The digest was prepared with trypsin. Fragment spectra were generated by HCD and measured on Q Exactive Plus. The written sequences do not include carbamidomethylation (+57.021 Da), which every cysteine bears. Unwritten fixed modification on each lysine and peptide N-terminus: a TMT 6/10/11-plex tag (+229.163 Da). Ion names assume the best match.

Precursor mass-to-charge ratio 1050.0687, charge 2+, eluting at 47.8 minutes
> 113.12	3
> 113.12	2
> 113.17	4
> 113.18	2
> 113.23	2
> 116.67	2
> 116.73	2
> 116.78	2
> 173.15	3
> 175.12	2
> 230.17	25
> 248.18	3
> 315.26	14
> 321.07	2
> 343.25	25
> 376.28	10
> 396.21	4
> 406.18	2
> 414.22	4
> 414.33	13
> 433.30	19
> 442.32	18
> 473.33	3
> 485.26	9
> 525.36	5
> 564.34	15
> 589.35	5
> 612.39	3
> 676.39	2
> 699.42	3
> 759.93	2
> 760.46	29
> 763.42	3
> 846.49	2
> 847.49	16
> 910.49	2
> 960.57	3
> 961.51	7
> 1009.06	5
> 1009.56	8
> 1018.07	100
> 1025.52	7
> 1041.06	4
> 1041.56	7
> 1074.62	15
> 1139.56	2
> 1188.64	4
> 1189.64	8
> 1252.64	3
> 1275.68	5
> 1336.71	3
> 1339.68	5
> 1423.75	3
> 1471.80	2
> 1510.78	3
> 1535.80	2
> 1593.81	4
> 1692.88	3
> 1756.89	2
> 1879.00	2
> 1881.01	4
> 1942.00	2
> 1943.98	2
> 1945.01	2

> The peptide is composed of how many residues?
15 residues in total.

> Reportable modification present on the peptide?
Yes. To report: oxidation on M3.

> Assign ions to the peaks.
1018.07,parent-CH4SO++
760.46,y5
230.17,tag ion
343.25,b1
433.30,y2
442.32,b2
847.49,y6
1074.62,y8
564.34,y3
315.26,a1
414.33,a2
376.28,y1
1189.64,y9
1025.52,b7
1041.56,parent-NH3++
961.51,b7-CH4SO
525.36,b3-CH4SO
1339.68,b10
1275.68,b10-CH4SO
589.35,b3
1188.64,b9-CH4SO
1593.81,y13-CH4SO
1041.06,parent-H2O++
612.39,b4-CH4SO
1336.71,y10
1510.78,y12
960.57,y7
1692.88,y14-CH4SO
763.42,b5
699.42,b5-CH4SO
1252.64,b9
1423.75,y11
910.49,b6
676.39,b4
1139.56,b8
1535.80,b12
846.49,b6-CH4SO
1756.89,y14
1471.80,b12-CH4SO

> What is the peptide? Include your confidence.
IVM[Oxidation]SSFDNLSPVMGK
Est. probability: 99%

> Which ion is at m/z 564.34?
m/z 564.34, ion y3, the last 3 residues (MGK), charge 1+.